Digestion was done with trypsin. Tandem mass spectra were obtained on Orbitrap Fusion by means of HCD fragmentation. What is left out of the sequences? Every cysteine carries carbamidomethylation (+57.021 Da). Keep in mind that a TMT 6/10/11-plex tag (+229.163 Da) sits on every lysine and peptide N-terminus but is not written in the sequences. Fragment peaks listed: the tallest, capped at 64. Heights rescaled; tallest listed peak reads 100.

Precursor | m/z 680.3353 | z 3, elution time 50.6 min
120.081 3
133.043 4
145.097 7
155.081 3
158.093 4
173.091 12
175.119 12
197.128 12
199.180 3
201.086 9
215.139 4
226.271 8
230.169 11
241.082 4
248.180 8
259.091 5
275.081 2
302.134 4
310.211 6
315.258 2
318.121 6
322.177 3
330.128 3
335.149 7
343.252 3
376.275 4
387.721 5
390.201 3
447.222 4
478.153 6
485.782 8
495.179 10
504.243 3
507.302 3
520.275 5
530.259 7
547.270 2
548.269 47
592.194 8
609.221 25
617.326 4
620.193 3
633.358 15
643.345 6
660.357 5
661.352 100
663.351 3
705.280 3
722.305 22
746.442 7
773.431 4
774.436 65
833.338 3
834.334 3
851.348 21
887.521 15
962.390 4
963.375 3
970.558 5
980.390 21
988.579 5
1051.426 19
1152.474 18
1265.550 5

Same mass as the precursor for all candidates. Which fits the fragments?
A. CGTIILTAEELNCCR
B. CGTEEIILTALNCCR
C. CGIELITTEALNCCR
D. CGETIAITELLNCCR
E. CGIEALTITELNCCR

A.

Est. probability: 99%
Labelled peaks: 661.35 b4; 774.44 b5; 548.27 b3; 609.22 y4; 722.31 y5; 851.35 y6; 980.39 y7; 1051.43 y8; 1152.47 y9; 887.52 b6; 633.36 a4; 173.09 int TA; 197.13 int TI-18; 175.12 y1; 230.17 tag ion; 495.18 y3; 201.09 int AE; 592.19 y4-17; 145.10 int TA-28; 530.26 b3-18; 746.44 a5; 335.15 y2; 643.35 b4-18; 318.12 y2-17; 478.15 y3-17; 1265.55 y10; 970.56 b7-18; 520.28 a3; 259.09 int EE; 133.04 imm(C(cam)); 158.09 y1-17; 447.22 b2; 215.14 int TI; 302.13 int TAE; 241.08 int EE-18; 390.20 b1; 705.28 y5-17; 330.13 int AEE; 155.08 int TA-18; 833.34 y6-18; 275.08 int NC